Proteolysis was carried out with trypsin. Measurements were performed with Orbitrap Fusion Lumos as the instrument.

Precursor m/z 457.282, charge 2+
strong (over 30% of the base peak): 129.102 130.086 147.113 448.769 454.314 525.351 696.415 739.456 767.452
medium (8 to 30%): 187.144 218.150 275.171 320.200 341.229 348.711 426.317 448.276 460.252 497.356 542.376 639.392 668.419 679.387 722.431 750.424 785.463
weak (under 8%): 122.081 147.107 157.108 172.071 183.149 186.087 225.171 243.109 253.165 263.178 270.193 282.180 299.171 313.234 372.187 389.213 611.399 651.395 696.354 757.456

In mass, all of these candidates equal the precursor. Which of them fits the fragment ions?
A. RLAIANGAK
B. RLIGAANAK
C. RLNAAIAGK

RLAIANGAK, option A. Number of matched b and y ions: 16 for A, 7 for B and 7 for C.

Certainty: almost certain, 99%
Labelled peaks: 147.11 [y(1)] | 218.15 [y(2)] | 275.17 [y(3)] | 389.21 [y(4)] | 460.25 [y(5)] | 757.46 [y(8)] | 270.19 [b(2)] | 341.23 [b(3)] | 454.31 [b(4)] | 525.35 [b(5)] | 263.18 [b(5)^2] | 639.39 [b(6)] | 320.20 [b(6)^2] | 696.42 [b(7)] | 348.71 [b(7)^2] | 767.45 [b(8)] | 129.10 [y(1)-H2O] | 130.09 [y(1)-NH3] | 372.19 [y(4)-NH3] | 253.17 [b(2)-NH3] | 679.39 [b(7)-NH3] | 750.42 [b(8)-NH3] | 313.23 [a(3)] | 426.32 [a(4)] | 497.36 [a(5)] | 611.40 [a(6)] | 668.42 [a(7)] | 739.46 [a(8)] | 448.28 [parent-H2O^2] | 448.77 [parent-NH3^2] | 172.07 [int(NG)] | 186.09 [int(AN)] | 243.11 [int(ANG)] | 299.17 [int(IAN)]